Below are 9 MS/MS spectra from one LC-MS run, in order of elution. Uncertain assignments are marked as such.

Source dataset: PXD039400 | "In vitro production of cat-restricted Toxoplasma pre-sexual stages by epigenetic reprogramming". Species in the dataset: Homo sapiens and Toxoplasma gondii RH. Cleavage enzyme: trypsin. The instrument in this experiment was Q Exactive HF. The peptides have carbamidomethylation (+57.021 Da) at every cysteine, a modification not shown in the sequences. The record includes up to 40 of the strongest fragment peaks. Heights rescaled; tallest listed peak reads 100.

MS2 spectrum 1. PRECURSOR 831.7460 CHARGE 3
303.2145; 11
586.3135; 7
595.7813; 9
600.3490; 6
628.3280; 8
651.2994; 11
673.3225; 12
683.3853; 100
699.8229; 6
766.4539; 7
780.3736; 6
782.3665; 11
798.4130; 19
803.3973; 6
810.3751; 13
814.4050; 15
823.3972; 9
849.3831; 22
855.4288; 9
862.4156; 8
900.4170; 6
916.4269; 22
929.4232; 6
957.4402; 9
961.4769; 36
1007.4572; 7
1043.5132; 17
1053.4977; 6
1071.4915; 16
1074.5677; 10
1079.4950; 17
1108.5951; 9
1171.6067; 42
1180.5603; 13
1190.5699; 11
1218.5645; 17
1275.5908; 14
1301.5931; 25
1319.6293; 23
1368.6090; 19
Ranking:
1. FFGPSHHFGGFTPLYDPAPDKR via the M+3 peak, near certain, 99%
Cleavages seen: 11 of 21 | Precursor neutral mass: 2492.216 Da (M+3 peak)
Peak labels: 303.2145 y2, 586.3135 y10^2, 628.3280 y11-NH3^2, 651.2994 b12-H2O^2, 673.3225 b6, 683.3853 y6, 699.8229 b13-H2O^2, 798.4130 y7, 810.3751 b7, 957.4402 b8, 961.4769 y8, 1071.4915 b10, 1074.5677 y9, 1171.6067 y10, 1218.5645 b11, 1301.5931 b12-H2O, 1319.6293 b12

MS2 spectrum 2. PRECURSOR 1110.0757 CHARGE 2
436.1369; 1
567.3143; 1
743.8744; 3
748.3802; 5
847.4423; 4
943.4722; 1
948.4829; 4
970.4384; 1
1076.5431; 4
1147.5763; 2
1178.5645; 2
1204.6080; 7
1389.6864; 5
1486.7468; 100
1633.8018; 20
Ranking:
1. AETVALFPGQGAQTVGMGVASAR via the M+1 peak, very likely, 90%
Cleavages seen: 9 of 22 | Protein match: Acyl transferase domain-containing protein (BN1205_066950, V4ZJM0) | Residues: 177-199 | Precursor neutral mass: 2218.137 Da (M+1 peak)
Peak labels: 567.3143 b6-H2O, 743.8744 y16^2, 748.3802 y8, 847.4423 y9, 948.4829 y10, 1076.5431 y11, 1147.5763 y12, 1204.6080 y13, 1389.6864 y15, 1486.7468 y16, 1633.8018 y17

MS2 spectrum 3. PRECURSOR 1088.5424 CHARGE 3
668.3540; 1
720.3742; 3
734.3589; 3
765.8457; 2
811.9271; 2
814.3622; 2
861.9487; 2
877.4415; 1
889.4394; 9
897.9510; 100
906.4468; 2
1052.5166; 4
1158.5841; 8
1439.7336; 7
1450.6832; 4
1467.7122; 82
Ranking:
1. RVWPERPQPVFTEGDPPDLETNSLYYR via the M+2 peak, toss-up, 60%
Precursor neutral mass: 3262.605 Da (M+2 peak)
Peak labels: 668.3540 b5, 734.3589 y12^2, 811.9271 b13^2, 889.4394 b15-NH3^2, 897.9510 b15^2, 1052.5166 b18^2, 1158.5841 y9, 1450.6832 y12-NH3, 1467.7122 y12

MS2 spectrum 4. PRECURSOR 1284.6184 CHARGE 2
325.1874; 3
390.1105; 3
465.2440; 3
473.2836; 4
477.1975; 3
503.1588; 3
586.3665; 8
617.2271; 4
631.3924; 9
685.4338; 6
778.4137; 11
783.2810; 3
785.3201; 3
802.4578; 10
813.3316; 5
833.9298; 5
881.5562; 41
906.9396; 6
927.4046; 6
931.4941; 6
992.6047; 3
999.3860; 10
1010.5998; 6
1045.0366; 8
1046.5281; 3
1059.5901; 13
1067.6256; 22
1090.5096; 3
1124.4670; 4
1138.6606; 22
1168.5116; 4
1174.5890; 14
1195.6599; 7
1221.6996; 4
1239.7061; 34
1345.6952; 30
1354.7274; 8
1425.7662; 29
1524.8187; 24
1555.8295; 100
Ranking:
1. VDFDFEEEPLGNDKEGNPVFLR via the M+2 peak, very likely, 90%
Cleavages seen: 7 of 21 | Protein match: aconitate hydratase (BN1205_067770, B9Q836) | Residues: 724-745 | Precursor neutral mass: 2567.222 Da (M+2 peak)
Peak labels: 477.1975 b4, 631.3924 y5, 778.4137 y14^2, 802.4578 y7, 833.9298 y15-H2O^2, 931.4941 y8, 1059.5901 y9, 1345.6952 y12, 1555.8295 y14

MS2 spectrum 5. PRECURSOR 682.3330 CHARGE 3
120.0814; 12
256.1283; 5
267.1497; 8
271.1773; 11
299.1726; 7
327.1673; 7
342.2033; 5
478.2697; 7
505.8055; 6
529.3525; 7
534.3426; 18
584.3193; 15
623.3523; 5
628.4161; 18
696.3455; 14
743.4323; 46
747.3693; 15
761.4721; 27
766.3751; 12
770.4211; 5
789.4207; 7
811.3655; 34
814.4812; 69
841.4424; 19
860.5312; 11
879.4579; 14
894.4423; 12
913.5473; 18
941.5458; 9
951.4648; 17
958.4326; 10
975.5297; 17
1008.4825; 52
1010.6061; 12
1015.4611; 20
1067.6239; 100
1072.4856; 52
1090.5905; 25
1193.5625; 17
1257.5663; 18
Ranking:
1. AGGIIGTAFGQGGFDW[+31.9898]AM[+15.9949]LK, toss-up, 40%
Precursor neutral mass: 2043.977 Da
Peak labels: 120.0814 F immonium, 271.1773 a4, 299.1726 b4, 478.2697 y4, 623.3523 b8-H2O, 696.3455 y5, 747.3693 y6-CH4SO, 770.4211 b9-H2O, 811.3655 y6, 894.4423 y7-CH4SO, 951.4648 y8-CH4SO, 958.4326 y7, 1008.4825 y9-CH4SO, 1015.4611 y8, 1072.4856 y9, 1193.5625 y11-CH4SO, 1257.5663 y11

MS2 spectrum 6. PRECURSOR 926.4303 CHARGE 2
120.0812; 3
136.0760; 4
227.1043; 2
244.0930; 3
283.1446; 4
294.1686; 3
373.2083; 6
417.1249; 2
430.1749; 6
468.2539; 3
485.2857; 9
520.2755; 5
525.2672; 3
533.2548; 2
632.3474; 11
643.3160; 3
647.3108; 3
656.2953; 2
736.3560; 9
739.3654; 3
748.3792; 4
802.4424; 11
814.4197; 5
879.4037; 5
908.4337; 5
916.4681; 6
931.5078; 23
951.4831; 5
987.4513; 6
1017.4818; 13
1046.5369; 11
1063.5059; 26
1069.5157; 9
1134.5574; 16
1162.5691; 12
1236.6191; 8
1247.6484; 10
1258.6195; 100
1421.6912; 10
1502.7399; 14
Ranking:
1. QDWYPDDWIFPNVR via the M+1 peak, near certain, 99%
Cleavages seen: 7 of 13 | Protein match: RNA pseudouridine synthase domain containing protein (BN1205_108140, B9QMH6) | Residues: 1219-1232 | Precursor neutral mass: 1850.846 Da (M+1 peak)
Peak labels: 120.0812 F immonium, 136.0760 Y immonium, 244.0930 b2, 430.1749 b3, 468.2539 y4-NH3, 485.2857 y4, 632.3474 y5, 931.5078 y7, 1046.5369 y8, 1258.6195 y10, 1421.6912 y11

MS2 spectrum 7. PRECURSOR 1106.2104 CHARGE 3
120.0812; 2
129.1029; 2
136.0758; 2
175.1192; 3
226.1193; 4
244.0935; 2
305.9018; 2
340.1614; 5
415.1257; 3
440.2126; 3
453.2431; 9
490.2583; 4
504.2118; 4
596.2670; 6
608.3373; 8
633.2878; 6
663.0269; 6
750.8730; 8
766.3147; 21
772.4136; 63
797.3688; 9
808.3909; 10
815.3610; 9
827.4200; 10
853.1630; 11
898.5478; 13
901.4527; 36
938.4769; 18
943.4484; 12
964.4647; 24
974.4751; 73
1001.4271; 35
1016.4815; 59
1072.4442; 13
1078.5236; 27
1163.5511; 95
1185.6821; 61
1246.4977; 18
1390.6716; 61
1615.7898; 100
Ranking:
1. LADGM[+15.9949]PLSDNSEVLLEPQNLFDEPACAVVR via the M+1 peak, very likely, 85%
Cleavages seen: 8 of 29 | Protein match: WD domain, G-beta repeat-containing protein (BN1205_057850, B9QJ70) | Residues: 514-543 | Precursor neutral mass: 3315.609 Da (M+1 peak)
Peak labels: 120.0812 F immonium, 175.1192 y1, 226.1193 internal PQ, 244.0935 internal ADG, 340.1614 internal PQN, 440.2126 b5-CH4SO, 453.2431 internal PQNL, 504.2118 b5, 750.8730 y13-H2O^2, 772.4136 y7, 808.3909 y14^2, 901.4527 y8, 1016.4815 y9, 1163.5511 y10, 1390.6716 y12, 1615.7898 y14

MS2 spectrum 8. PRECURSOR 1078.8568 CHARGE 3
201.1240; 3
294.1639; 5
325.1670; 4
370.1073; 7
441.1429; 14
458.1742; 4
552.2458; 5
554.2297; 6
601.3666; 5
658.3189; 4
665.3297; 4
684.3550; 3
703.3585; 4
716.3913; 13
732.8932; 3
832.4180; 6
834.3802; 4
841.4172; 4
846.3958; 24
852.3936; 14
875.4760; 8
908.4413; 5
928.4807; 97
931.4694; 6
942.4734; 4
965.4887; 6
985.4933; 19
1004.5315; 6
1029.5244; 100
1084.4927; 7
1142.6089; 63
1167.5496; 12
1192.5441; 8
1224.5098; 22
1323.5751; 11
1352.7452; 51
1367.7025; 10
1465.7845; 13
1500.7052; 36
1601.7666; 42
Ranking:
1. DISDQVADDLHLGEDEEPLITPDDIAEIR via the M+1 peak, toss-up, 60%
Precursor neutral mass: 3233.549 Da (M+1 peak)
Peak labels: 201.1240 a2, 601.3666 y5, 716.3913 y6, 732.8932 y13-NH3^2, 928.4807 y8, 1029.5244 y9, 1142.6089 y10, 1352.7452 y12

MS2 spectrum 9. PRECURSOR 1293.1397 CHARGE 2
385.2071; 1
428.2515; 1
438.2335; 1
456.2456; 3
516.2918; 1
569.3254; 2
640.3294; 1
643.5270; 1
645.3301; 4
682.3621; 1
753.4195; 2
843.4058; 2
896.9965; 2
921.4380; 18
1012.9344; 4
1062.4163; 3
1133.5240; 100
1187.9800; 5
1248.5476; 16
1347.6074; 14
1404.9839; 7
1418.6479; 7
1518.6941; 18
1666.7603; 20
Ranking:
1. ELAAALTTFFTAVDPDFEEAQAAR via the M+1 peak, very likely, 90%
Cleavages seen: 11 of 23 | Precursor neutral mass: 2584.265 Da (M+1 peak)
Peak labels: 385.2071 b4, 428.2515 a5, 438.2335 b5-H2O, 456.2456 b5, 516.2918 y5, 569.3254 b6, 645.3301 y6, 753.4195 b8-H2O, 921.4380 y8, 1133.5240 y10, 1248.5476 y11, 1347.6074 y12, 1418.6479 y13, 1666.7603 y15